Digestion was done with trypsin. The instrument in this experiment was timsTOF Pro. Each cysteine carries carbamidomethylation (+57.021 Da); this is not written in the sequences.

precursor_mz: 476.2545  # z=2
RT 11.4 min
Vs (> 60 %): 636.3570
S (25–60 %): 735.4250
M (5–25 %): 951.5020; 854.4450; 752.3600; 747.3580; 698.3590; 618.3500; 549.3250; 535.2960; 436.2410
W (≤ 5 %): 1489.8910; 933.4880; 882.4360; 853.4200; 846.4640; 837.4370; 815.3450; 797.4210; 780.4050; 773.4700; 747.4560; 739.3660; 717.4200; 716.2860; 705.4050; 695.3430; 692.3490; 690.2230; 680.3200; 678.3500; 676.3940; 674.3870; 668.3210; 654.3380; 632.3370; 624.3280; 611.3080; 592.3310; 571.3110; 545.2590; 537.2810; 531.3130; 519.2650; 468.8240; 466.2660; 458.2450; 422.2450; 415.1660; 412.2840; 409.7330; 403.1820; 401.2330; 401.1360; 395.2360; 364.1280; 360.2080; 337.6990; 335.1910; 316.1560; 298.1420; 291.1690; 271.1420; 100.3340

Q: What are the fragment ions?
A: y6 636.3570; y7 735.4250; parent 951.5020; y5 549.3250; y4 436.2410; y6-18 618.3500; y3 335.1910; b3-18 298.1420; y5-18 531.3130; y7-18 717.4200; y8-18^2 409.7330; b4 403.1820

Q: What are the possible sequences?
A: DTVSLTTSK [0.99]

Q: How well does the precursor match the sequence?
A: Theoretical m/z 476.2533; mass error +2.5 ppm.

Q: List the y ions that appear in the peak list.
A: y3, y4, y5, y6 and y7.

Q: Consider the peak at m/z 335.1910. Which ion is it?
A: Ion: y3. m/z: 335.1910. Corresponds to the last 3 residues (TSK), charge 1+.

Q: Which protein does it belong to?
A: Purple acid phosphatase (L914_07645, W2NI76), residues 509 to 517; the same sequence is also encoded elsewhere (other genes: 3).